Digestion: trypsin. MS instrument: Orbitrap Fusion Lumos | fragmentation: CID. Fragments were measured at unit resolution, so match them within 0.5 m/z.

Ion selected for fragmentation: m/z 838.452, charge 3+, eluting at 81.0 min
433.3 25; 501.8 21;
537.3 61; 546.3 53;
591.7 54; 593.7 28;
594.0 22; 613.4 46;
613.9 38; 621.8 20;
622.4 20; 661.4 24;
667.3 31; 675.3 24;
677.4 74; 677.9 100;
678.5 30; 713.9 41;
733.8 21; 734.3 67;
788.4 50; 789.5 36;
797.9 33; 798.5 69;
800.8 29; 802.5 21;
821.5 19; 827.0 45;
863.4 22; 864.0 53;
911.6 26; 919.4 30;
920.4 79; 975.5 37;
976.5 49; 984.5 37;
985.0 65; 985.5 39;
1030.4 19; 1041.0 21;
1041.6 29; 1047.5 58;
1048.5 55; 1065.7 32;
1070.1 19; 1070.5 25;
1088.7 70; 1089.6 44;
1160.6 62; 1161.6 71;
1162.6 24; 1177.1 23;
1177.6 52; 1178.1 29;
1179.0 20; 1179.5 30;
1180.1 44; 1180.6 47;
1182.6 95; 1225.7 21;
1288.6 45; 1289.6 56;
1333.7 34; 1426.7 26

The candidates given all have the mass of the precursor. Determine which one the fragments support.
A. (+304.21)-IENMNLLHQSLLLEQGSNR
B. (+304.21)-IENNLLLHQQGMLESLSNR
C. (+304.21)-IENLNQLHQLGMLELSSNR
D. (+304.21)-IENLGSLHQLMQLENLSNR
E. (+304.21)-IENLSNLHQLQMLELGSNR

Best fit: E
Matches among the b and y ions: 6 for A, 3 for B, 3 for C, 4 for D and 23 for E.

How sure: secure
Fragment annotation:
m/z 433.3: y4
m/z 546.3: y5
m/z 675.3: y6
m/z 788.4: y7
m/z 919.4: y8
m/z 1047.5: y9
m/z 1160.6: y10
m/z 1288.6: y11
m/z 713.9: y12^2
m/z 827.0: y14^2
m/z 661.4: b3
m/z 975.5: b6
m/z 1088.7: b7
m/z 1225.7: b8
m/z 613.4: b8^2
m/z 677.4: b9^2
m/z 734.3: b10^2
m/z 797.9: b11^2
m/z 863.4: b12^2
m/z 920.4: b13^2
m/z 985.0: b14^2
m/z 1041.0: b15^2
m/z 1089.6: b7 13C